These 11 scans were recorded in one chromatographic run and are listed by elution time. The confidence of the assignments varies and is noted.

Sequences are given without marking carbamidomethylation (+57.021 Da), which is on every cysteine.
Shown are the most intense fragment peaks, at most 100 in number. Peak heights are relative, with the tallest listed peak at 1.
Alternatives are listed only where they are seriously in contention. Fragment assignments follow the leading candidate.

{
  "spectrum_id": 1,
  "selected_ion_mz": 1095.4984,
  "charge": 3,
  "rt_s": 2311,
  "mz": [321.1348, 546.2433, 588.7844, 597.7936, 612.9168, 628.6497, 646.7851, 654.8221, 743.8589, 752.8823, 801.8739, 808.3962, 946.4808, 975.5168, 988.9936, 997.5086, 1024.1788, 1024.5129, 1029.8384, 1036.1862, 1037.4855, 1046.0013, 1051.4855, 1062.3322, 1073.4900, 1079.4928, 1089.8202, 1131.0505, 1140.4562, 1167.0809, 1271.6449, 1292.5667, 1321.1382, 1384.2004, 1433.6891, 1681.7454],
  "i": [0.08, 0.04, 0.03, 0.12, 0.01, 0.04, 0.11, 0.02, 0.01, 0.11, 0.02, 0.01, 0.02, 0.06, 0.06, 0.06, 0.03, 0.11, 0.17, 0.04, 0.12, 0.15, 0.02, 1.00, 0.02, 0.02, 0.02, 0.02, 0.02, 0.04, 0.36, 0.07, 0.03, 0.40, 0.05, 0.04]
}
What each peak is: 1292.5667: y11 | 646.7851: y11++ | 801.8739: y14++ +PVN | 1681.7454: b16 | 597.7936: y11-H3PO4++ | 654.8221: y12-H3PO4++ | 752.8823: y14-H3PO4++ | 1131.0505: y21-H3PO4++ | 1271.6449: y24-H3PO4++ | 1384.2004: y26-H3PO4++ | 321.1348: b4-H3PO4 | 546.2433: b6-H3PO4
Putative IDs:
* HGGS(ph)PQPLATTPLSQEPVNPPSEAS(ph)PTRDR with an M+1 precursor: 40%
* HGGS(ph)PQPLATTPLSQEPVNPPS(ph)EASPTRDR with an M+1 precursor: 10%
* HGGS(ph)PQPLATTPLSQEPVNPPSEASPT(ph)RDR with an M+1 precursor: 5%
* something unlisted: 45%
Localization is not certain.

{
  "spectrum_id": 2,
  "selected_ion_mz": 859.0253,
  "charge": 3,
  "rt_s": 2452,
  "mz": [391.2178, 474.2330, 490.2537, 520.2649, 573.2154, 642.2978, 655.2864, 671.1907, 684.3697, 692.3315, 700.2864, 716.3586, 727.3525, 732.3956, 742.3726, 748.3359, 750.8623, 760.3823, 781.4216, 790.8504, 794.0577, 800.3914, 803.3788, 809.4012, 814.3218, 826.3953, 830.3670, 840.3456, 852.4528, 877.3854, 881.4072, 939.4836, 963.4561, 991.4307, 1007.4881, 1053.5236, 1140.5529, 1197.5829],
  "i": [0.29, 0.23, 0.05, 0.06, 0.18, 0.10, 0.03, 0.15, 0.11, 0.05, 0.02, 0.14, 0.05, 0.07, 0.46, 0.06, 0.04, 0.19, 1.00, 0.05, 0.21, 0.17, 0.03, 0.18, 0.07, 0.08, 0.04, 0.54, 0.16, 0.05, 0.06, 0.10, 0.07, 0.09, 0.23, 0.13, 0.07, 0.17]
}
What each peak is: 474.2330: y4 | 684.3697: y6 +PI | 781.4216: y7 +P | 391.2178: y7++ | 852.4528: y8 +A | 939.4836: y9 +S | 1053.5236: y10 +N | 1140.5529: y11 +S | 1197.5829: y12 +G | 671.1907: b5-H3PO4
Putative IDs:
* S(ph)RS(ph)PT(ph)PPSSAGLGSNSAPPIPDSR: 50%
* SRS(ph)PT(ph)PPSS(ph)AGLGSNSAPPIPDSR: 10%
* SRS(ph)PT(ph)PPS(ph)SAGLGSNSAPPIPDSR: 5%
* S(ph)RS(ph)PTPPSS(ph)AGLGSNSAPPIPDSR: 5%
* something unlisted: 30%
Localization is not certain.

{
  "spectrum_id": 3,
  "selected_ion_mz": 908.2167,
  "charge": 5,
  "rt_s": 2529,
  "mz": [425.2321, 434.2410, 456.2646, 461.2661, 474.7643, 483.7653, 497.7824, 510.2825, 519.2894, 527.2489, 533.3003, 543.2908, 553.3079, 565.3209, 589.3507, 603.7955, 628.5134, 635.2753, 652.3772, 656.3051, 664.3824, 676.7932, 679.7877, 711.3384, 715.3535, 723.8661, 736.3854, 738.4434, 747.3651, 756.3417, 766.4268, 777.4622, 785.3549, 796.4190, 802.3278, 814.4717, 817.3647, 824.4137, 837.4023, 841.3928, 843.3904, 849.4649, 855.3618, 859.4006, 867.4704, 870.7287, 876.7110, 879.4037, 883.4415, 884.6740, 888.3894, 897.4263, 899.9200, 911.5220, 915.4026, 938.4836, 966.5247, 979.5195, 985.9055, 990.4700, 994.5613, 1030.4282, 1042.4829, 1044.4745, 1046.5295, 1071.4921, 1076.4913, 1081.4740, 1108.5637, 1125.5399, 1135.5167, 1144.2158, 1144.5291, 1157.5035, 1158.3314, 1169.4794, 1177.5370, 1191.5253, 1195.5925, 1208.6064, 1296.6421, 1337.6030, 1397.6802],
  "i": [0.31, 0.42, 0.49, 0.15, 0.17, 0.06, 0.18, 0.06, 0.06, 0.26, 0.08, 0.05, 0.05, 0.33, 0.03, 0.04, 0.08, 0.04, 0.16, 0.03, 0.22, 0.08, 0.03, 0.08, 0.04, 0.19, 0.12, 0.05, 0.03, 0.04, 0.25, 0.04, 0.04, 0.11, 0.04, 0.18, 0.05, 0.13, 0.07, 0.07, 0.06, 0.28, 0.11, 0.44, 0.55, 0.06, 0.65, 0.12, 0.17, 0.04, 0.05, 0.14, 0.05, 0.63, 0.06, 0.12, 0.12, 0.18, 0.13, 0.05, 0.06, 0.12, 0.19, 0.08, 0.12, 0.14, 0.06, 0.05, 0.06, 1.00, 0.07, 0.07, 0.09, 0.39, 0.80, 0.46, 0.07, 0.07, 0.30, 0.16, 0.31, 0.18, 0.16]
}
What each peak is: 589.3507: y5 | 814.4717: y7 +PQ | 911.5220: y8 +P | 456.2646: y8++ | 1125.5399: y19++ | 553.3079: b5 | 652.3772: b6 +V | 766.4268: b7 +N | 867.4704: b8 +T | 434.2410: b8++ | 966.5247: b9 +V | 483.7653: b9++ | 519.2894: b10++ +A | 915.4026: b17++ | 1044.4745: b28+++ | 994.5613: y9-H3PO4 | 497.7824: y9-H3PO4++ | 533.3003: y10-H3PO4++ | 883.4415: y16-H3PO4++ | 849.4649: b8-H2O | 425.2321: b8-H2O++ | 474.7643: b9-H2O++ | 510.2825: b10-H2O++ | 1135.5167: b21-NH3++ | 543.2908: internal REKE
Putative IDs:
* AVRPEVNTVASSDEVCDGDREKEEPPS(ph)PIEAT(ph)PPQSLLEK with an M+1 precursor: 65%
* AVRPEVNTVAS(ph)SDEVCDGDREKEEPPSPIEAT(ph)PPQSLLEK with an M+1 precursor: 15%
* AVRPEVNTVASS(ph)DEVCDGDREKEEPPSPIEAT(ph)PPQSLLEK with an M+1 precursor: 10%
Localization is not certain.
Species: Homo sapiens

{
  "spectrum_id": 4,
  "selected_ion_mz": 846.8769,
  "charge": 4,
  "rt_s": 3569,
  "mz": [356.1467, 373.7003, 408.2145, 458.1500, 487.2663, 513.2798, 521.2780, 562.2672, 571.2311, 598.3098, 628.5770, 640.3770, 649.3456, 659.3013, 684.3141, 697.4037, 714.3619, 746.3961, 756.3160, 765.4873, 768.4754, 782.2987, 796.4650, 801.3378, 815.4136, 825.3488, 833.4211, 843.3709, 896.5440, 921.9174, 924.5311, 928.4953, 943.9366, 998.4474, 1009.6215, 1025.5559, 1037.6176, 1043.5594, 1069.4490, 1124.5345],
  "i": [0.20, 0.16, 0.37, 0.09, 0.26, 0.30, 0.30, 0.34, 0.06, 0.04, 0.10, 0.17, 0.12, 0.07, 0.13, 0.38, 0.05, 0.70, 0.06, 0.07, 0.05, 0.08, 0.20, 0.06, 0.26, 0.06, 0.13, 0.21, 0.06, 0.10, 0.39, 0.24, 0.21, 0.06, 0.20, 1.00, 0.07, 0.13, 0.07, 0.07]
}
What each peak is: 521.2780: y4 | 649.3456: y5 +Q | 746.3961: y6 +P | 373.7003: y6++ | 562.2672: y9++ +PLS(ph) | 782.2987: b7 | 1069.4490: b10 +LSS | 815.4136: y7-H3PO4 | 408.2145: y7-H3PO4++ | 928.4953: y8-H3PO4 | 1025.5559: y9-H3PO4 | 513.2798: y9-H3PO4++ | 684.3141: b7-H3PO4 | 356.1467: internal PEE
Putative IDs:
* LLGS(ph)SEDLSSDSESHLPEEPAPLS(ph)PQQAFR with an M+1 precursor: 45%
* LLGSS(ph)EDLSSDSESHLPEEPAPLS(ph)PQQAFR with an M+1 precursor: 45%
Localization is not certain.
Species: Homo sapiens

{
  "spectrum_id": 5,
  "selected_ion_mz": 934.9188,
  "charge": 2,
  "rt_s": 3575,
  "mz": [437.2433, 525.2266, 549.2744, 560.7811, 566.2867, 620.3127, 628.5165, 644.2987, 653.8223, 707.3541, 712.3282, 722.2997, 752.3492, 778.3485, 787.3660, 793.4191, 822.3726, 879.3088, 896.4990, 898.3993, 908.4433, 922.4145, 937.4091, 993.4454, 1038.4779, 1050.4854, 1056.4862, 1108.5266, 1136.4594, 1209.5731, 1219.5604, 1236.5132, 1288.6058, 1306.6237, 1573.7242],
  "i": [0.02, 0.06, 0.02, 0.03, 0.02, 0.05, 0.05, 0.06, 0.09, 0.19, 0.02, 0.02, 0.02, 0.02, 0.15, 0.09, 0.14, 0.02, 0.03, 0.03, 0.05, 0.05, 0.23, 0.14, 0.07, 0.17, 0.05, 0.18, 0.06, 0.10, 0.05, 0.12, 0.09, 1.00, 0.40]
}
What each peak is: 437.2433: y3 +YVR | 566.2867: y4 +E | 793.4191: y6 +NL | 908.4433: y7 +D | 1108.5266: y9 +AE | 1209.5731: y10 +T | 1306.6237: y11 +P | 653.8223: y11++ | 1288.6058: y11-H2O
Putative IDs:
* S(ph)APNLPTAEDNLEYVR: 90%
Elemental formula: C77H122N21O31P | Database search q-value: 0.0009 | Species: Homo sapiens | Order not shown by the fragments: S1-L5, A8-E9, N11-L12, Y14-R16

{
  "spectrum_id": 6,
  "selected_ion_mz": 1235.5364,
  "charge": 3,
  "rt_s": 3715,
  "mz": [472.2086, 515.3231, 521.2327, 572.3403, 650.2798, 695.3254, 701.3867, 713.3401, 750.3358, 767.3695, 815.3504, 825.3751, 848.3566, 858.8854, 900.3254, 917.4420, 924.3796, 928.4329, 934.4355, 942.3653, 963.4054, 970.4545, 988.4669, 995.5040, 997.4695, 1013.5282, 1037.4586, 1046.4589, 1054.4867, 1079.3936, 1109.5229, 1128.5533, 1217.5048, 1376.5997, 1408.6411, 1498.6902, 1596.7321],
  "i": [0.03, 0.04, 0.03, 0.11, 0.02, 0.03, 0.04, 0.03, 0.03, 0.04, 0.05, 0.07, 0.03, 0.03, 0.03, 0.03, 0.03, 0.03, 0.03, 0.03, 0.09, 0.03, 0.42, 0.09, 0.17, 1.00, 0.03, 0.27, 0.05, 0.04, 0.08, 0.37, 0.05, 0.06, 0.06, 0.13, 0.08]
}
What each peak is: 515.3231: y5 | 572.3403: y6 +G | 701.3867: y7 +E | 1013.5282: y10 +PSQ | 1128.5533: y11 +D | 1408.6411: y13 +S(ph)L | 825.3751: y16++ +GPS | 1046.4589: y20++ | 815.3504: b8 | 928.4329: b9 +L | 995.5040: y10-H2O | 997.4695: y20-H3PO4++ | 1037.4586: y20-H2O++ | 472.2086: internal PSTGE
Putative IDs:
* EVDPSTGELQS(ph)LQM(ox)PESEGPSS(ph)LDPSQEGPTGLK with an M+2 precursor: 65%
* EVDPSTGELQS(ph)LQM(ox)PESEGPS(ph)SLDPSQEGPTGLK with an M+2 precursor: 15%
* something unlisted: 20%
Localization is not certain.

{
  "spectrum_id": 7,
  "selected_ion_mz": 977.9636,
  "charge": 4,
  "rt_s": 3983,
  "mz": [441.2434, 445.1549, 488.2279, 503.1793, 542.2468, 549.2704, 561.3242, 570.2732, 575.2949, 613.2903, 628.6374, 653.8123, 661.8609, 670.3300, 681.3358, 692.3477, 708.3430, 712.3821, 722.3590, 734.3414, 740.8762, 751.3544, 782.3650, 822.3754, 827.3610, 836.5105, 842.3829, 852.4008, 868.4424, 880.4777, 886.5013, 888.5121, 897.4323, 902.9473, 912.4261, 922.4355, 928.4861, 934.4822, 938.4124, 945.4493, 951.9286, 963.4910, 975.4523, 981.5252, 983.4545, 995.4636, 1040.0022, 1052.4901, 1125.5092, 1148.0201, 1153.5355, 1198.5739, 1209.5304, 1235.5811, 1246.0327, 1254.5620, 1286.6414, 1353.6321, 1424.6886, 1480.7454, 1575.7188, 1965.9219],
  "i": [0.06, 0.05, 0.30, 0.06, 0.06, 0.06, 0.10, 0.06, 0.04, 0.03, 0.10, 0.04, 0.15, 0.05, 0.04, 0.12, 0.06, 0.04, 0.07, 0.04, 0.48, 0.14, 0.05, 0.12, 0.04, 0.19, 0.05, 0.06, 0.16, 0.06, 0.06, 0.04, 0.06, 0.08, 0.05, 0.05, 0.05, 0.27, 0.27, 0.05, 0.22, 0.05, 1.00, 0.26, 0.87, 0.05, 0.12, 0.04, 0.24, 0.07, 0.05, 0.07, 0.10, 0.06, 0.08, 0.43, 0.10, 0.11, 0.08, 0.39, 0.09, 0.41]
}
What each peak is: 575.2949: y4 | 852.4008: y6 +NY | 1125.5092: y8 +CL | 1254.5620: y9 +E | 1353.6321: y10 +V | 1965.9219: y16 | 983.4545: y16++ | 1040.0022: y17++ +L | 570.2732: b5 | 868.4424: b8 +GLQ | 981.5252: b9 +L | 542.2468: internal PLESD
Putative IDs:
* PTLEEGLQLPS(ph)PTATSQLPLESDAVECLNYQHYK: 75%
* PTLEEGLQLPSPTATS(ph)QLPLESDAVECLNYQHYK: 5%
* something unlisted: 20%
Localization is not certain.

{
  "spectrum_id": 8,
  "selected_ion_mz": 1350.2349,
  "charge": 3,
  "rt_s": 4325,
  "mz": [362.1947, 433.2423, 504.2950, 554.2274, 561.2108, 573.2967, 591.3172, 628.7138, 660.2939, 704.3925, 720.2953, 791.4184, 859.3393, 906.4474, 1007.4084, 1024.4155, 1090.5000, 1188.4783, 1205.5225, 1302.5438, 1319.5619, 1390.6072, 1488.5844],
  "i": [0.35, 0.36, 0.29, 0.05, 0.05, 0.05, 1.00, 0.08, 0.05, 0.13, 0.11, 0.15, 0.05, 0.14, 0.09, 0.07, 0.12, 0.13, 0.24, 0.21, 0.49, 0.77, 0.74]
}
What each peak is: 433.2423: y4 | 591.3172: y6 +SA | 704.3925: y7 +I | 791.4184: y8 +S | 906.4474: y9 +D | 1188.4783: y11 +S(ph)D | 1488.5844: y14 +AND | 561.2108: b5 | 1024.4155: b10 | 573.2967: y6-H2O | 1090.5000: y11-H3PO4 | 1205.5225: y12-H3PO4 | 1319.5619: y13-H3PO4 | 660.2939: y13-H3PO4++ | 1390.6072: y14-H3PO4 | 859.3393: b9-H2O | 1007.4084: b10-NH3
Putative IDs:
* SQSEESASAFSADDLM(ox)SIDLAEQMANDS(ph)DDSISAATNK with an M+1 precursor: 80%
* SQSEESASAFSADDLMSIDLAEQM(ox)ANDS(ph)DDSISAATNK with an M+1 precursor: 10%
Localization is not certain.
Species: Homo sapiens

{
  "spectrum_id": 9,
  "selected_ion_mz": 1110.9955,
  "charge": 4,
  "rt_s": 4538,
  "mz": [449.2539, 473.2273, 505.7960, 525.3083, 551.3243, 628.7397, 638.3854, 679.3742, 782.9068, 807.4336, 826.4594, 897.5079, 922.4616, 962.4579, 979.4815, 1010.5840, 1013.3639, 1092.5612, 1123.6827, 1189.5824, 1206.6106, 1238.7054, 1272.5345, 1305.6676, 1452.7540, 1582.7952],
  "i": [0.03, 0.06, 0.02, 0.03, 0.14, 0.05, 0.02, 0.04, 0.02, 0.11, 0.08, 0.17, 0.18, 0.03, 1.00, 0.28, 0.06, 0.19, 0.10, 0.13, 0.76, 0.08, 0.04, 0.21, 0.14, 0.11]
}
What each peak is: 551.3243: y5 | 679.3742: y6 +Q | 807.4336: y7 +Q | 922.4616: y8 +D | 979.4815: y9 +G | 1092.5612: y10 +L | 1206.6106: y11 +N | 1305.6676: y12 +V | 1452.7540: y13 +F | 826.4594: b8 | 897.5079: b9 +A | 449.2539: b9++ | 1010.5840: b10 +L | 505.7960: b10++ | 1123.6827: b11 +L | 1238.7054: b12 +D | 962.4579: y9-NH3 | 1189.5824: y11-NH3 | 782.9068: b15-H3PO4++
Putative IDs:
* TASIKPEVALLDT(ph)QDMENM(ox)SDDDGWEFVNLGDQQSFGIK with an M+1 precursor: 30%
* TASIKPEVALLDT(ph)QDM(ox)ENMSDDDGWEFVNLGDQQSFGIK with an M+1 precursor: 25%
* TASIKPEVALLDTQDM(ox)ENMS(ph)DDDGWEFVNLGDQQSFGIK with an M+1 precursor: 25%
* something unlisted: 20%
Localization is not certain.
Species: Homo sapiens

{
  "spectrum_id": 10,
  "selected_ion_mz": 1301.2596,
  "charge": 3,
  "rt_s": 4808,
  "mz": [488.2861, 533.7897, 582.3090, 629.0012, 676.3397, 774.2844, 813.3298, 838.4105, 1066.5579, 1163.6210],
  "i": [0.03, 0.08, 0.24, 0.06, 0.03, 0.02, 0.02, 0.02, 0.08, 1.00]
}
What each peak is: 488.2861: y4 | 1066.5579: y9 | 533.7897: y9++ | 1163.6210: y10 +P | 582.3090: y10++ | 774.2844: b7 | 676.3397: internal PPPQQQ
Putative IDs:
* SVNEDDNPPS(ph)PIGGDMM(ox)DSLISQLQPPPQQQPFPK with an M+2 precursor: 30%
* SVNEDDNPPSPIGGDMM(ox)DSLIS(ph)QLQPPPQQQPFPK with an M+2 precursor: 15%
* SVNEDDNPPSPIGGDMM(ox)DS(ph)LISQLQPPPQQQPFPK with an M+2 precursor: 10%
* SVNEDDNPPSPIGGDM(ox)MDS(ph)LISQLQPPPQQQPFPK with an M+2 precursor: 5%
* something unlisted: 40%
Localization is not certain.

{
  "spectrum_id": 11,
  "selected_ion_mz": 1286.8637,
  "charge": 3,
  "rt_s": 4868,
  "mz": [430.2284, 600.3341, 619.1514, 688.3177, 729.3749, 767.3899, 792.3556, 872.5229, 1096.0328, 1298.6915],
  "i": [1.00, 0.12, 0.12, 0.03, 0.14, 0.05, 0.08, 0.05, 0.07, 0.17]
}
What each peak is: 430.2284: y4 | 600.3341: y6 +GI | 729.3749: y7 +E | 688.3177: b7
Putative IDs:
* SSGDVLETFNFLENADDS(ph)DEDEENDM(ox)IEGIPEGK with an M+2 precursor: 30%
* SSGDVLET(ph)FNFLENADDSDEDEENDM(ox)IEGIPEGK with an M+2 precursor: 15%
* SS(ph)GDVLETFNFLENADDSDEDEENDM(ox)IEGIPEGK with an M+2 precursor: 5%
* S(ph)SGDVLETFNFLENADDSDEDEENDM(ox)IEGIPEGK with an M+2 precursor: 5%
* something unlisted: 45%
Localization is not certain.

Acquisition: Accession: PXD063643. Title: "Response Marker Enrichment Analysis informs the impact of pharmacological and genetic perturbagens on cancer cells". Taxon: Homo sapiens. The sample: strain: P31/FUJ; material: acute myeloid leukaemia cell line cells; health: acute myeloid leukaemia; treatment: cytarabine; dose: 2 µM; time: 24 h; extract: phosphopeptide enrichment (TiO2). Proteolysis was carried out with trypsin. MS instrument: Q Exactive.